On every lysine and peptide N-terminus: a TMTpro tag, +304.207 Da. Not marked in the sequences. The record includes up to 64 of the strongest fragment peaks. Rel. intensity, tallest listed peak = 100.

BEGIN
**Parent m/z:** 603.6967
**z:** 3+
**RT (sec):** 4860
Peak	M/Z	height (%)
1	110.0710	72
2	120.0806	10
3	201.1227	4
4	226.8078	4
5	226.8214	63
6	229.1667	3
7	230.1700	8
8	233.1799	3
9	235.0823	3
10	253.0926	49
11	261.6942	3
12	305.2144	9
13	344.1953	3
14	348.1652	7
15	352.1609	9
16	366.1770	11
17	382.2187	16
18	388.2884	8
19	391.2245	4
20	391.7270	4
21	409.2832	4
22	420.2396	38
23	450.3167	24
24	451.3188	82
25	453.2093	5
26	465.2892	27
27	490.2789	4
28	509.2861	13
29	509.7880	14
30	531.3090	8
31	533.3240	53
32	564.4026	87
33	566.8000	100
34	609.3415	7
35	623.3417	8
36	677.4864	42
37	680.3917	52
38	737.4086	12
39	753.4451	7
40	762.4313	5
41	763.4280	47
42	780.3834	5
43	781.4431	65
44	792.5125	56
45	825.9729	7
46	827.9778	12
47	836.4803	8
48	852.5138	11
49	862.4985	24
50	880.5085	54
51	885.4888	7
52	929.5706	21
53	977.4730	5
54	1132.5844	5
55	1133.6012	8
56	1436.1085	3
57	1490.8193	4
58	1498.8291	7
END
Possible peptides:
- DIFTVHDILK [high, 99%]
Mods: only the fixed ones
Calculated mass: 1808.0693 Da
Mass error: -0.6 ppm
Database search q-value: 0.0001
Fragment ions: 451.3188 is y1, 564.4026 is y2, 677.4864 is y3, 792.5125 is y4, 929.5706 is y5, 465.2892 is y5²⁺, 420.2396 is b1, 533.3240 is b2, 680.3917 is b3, 781.4431 is b4, 880.5085 is b5, 509.2861 is b6²⁺, 1132.5844 is b7, 566.8000 is b7²⁺, 623.3417 is b8²⁺, 763.4280 is b4-H2O, 862.4985 is b5-H2O, 753.4451 is a4, 852.5138 is a5, 201.1227 is TV internal, 253.0926 is HD internal, 352.1609 is VHD internal, 366.1770 is HDI internal, 453.2093 is TVHD internal, 110.0710 is imm(H), 120.0806 is imm(F), 305.2144 is cleaved tag, 509.7880 is b6²⁺+i

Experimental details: Enzymatic digestion was performed using trypsin. Instrument of acquisition: Orbitrap Fusion Lumos.